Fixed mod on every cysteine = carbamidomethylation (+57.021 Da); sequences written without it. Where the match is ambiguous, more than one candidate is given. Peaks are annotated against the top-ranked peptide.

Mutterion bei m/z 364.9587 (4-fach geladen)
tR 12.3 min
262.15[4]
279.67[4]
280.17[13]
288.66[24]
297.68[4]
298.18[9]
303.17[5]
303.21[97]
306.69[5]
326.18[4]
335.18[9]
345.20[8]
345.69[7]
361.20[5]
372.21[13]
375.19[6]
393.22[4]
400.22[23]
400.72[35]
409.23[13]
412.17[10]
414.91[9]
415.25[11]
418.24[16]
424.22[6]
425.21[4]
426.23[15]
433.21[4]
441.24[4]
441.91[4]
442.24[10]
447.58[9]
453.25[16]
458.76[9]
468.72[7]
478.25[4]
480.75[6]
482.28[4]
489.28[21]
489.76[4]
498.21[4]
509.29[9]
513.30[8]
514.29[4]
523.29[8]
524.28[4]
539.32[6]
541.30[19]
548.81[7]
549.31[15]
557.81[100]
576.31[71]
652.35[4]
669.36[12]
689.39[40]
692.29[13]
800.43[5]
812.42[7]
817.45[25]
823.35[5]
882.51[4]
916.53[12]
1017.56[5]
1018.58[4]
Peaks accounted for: {"303.21": "y2 +KR", "418.24": "y3 +D", "489.28": "y4 +A", "576.31": "y5 +S", "288.66": "y5 2+", "689.39": "y6 +L", "345.20": "y6 2+", "817.45": "y7 +Q", "409.23": "y7 2+", "916.53": "y8 +V", "458.76": "y8 2+", "1017.56": "y9 +T", "509.29": "y9 2+", "557.81": "y10 2+ +P", "372.21": "y10 3+", "414.91": "y11 3+ +K", "453.25": "y12 3+ +D", "541.30": "b5", "800.43": "y7-NH3", "400.72": "y7-NH3 2+", "548.81": "y10-H2O 2+", "549.31": "y10-NH3 2+", "523.29": "b5-H2O", "262.15": "b5-H2O 2+", "513.30": "a5", "280.17": "int(PTV-H2O)", "298.18": "int(PTV)", "539.32": "int(PTVQL)", "415.25": "y11 3+ iso1"}
Matches: {"VDKPTVQLSADKR": 0.99}
Mods: none
Formula: C62H109N19O21
Precursor mass error: +0.8 ppm
Bond coverage: 11 of 12
Protein match: Outer membrane protein assembly factor BamA (MXAN_4728, Q1D383)

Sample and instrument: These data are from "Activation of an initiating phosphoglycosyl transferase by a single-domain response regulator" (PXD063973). Species: Myxococcus xanthus DK 1622. Sample conditions: strain: DK1622 background; material: cells. Protease: trypsin. Spectra were recorded on Orbitrap Exploris 480 using HCD fragmentation.